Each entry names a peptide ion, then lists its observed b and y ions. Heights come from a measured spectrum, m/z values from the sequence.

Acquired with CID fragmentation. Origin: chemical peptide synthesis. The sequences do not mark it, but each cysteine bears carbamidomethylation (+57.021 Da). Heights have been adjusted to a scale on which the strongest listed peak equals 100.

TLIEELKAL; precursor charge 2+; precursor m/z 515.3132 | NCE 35
203.139 23 y2
215.139 47 b2
287.184 1 y5++
328.223 16 b3
331.234 19 y3
408.247 37 y7++
414.247 5 b7++
444.318 13 y4
449.766 24 b8++
457.266 8 b4
464.789 1 y8++
573.361 18 y5
586.308 9 b5
699.392 30 b6
702.403 56 y6
815.487 100 y7
827.487 40 b7
898.524 41 b8
928.571 1 y8

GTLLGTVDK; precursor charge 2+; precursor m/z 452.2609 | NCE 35
147.113 1 y1
159.076 5 b2
260.142 1 y5++
262.140 4 y2
272.160 14 b3
316.684 1 y6++
361.208 2 y3
373.226 27 y7++
385.245 48 b4
442.266 7 b5
462.256 6 y4
519.277 100 y5
543.314 1 b6
632.361 37 y6
642.382 2 b7
745.445 23 y7
757.409 4 b8

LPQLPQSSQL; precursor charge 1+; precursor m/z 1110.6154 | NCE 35
339.203 3 b3
434.225 2 y4
452.287 4 b4
549.340 1 b5
562.283 1 y5
659.336 100 y6
677.398 8 b6
764.430 5 b7
772.420 25 y7
851.462 7 b8
900.479 5 y8
979.521 24 b9
997.531 13 y9

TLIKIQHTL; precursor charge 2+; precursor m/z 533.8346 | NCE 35
215.139 37 b2
233.150 12 y2
285.205 1 b5++
306.179 1 y5++
328.223 12 b3
349.234 1 b6++
370.208 20 y3
370.227 20 y6++
417.763 51 b7++
426.769 47 y7++
456.318 18 b4
468.287 100 b8++
483.311 6 y8++
498.267 7 y4
569.402 10 b5
611.351 20 y5
697.461 16 b6
739.446 32 y6
834.520 35 b7
852.530 39 y7
935.567 1 b8
965.614 1 y8

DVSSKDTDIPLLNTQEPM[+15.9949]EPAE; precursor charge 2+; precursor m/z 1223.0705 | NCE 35
445.193 1 y4
517.262 1 b5
586.296 1 b11++
592.228 1 y5
632.289 2 b6
689.281 26 y6
733.336 3 b7
750.383 1 b14++
814.412 1 b15++
818.324 5 y7
848.363 9 b8
927.460 1 b17++
946.382 3 y8
961.447 66 b9
1028.991 1 y18++
1047.430 8 y9
1058.500 1 b10
1065.499 2 b19++
1072.507 3 y19++
1114.025 1 b20++
1116.023 6 y20++
1149.544 5 b21++
1161.473 22 y10
1165.557 2 y21++
1171.584 12 b11
1274.557 8 y11
1284.668 23 b12
1387.641 1 y12
1398.711 8 b13
1484.694 100 y13
1499.759 3 b14
1597.778 6 y14
1627.817 6 b15
1712.805 1 y15
1756.860 19 b16
1813.852 1 y16
1853.913 1 b17
1928.879 1 y17

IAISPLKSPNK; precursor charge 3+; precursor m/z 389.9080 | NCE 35
131.081 1 y2++
147.113 1 y1
185.128 16 b2
223.124 1 y4++
261.156 1 y2
287.171 1 y5++
298.213 1 b3
343.713 1 y6++
358.208 1 y3
362.242 1 b7++
385.245 1 b4
405.758 1 b8++
435.756 10 y8++
445.241 3 y4
454.284 1 b9++
482.297 1 b5
492.298 100 y9++
511.306 1 b10++
527.816 70 y10++
573.336 2 y5
595.381 1 b6
686.420 1 y6
723.476 1 b7
783.472 3 y7
810.508 1 b8
870.504 1 y8

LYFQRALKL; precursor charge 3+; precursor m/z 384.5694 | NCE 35
132.102 1 y1
187.144 1 y3++
222.663 1 y4++
260.197 1 y2
277.155 10 b2
300.713 1 y5++
354.695 1 b5++
364.742 2 y6++
373.281 1 y3
390.214 1 b6++
424.223 1 b3
438.277 100 y7++
444.318 1 y4
446.756 1 b7++
510.803 5 b8++
519.808 40 y8++
552.282 1 b4
600.419 1 y5
708.383 1 b5
728.478 1 y6
779.420 1 b6
875.546 1 y7
892.504 1 b7

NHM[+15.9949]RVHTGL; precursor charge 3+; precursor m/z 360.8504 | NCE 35
132.102 15 y1
189.123 10 y2
252.109 11 b2
278.126 2 b4++
290.171 22 y3
327.661 6 b5++
341.703 20 y6++
396.190 37 b6++
399.145 1 b3
415.221 23 y7++
427.230 2 y4
446.714 13 b7++
475.225 100 b8++
483.751 37 y8++
526.298 1 y5
555.246 1 b4
654.314 2 b5
682.399 1 y6
791.373 1 b6